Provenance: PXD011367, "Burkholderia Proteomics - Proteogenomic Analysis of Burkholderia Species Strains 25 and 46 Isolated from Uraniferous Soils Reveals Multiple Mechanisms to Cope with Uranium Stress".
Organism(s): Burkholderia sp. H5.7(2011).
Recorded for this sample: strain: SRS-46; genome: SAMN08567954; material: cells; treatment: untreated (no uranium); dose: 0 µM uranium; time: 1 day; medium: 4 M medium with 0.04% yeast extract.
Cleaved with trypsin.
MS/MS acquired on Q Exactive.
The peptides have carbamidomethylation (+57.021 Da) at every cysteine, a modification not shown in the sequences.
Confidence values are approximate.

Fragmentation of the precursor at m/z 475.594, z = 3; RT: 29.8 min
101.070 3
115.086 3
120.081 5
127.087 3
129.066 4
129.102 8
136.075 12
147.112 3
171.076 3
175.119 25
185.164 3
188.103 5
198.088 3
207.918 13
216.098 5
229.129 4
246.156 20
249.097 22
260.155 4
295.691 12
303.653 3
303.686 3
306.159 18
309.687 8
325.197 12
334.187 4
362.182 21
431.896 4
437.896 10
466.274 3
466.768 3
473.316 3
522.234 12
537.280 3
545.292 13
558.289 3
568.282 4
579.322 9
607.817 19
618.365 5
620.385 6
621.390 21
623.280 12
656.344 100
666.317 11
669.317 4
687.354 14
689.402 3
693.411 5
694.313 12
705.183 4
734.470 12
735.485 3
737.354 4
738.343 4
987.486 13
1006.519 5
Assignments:
- 175.12: y1 +R
- 306.16: y2 +M
- 522.23: y4 +SE
- 623.28: y5 +T
- 694.31: y6 +A
- 987.49: y9 +PPV
- 607.82: y11++ +AR
- 656.34: y12++ +P
- 437.90: y12+++
- 325.20: internal PAR
Ranking: {"IPARPPVATSEMR": "99%"}
Mods: none; Theoretical neutral mass: 1423.7606 Da; Share of listed intensity explained: 42%; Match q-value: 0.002; Neutral mass: 1423.760 Da; Stretches of unproven order: A3-R4, P5-V7, S10-E11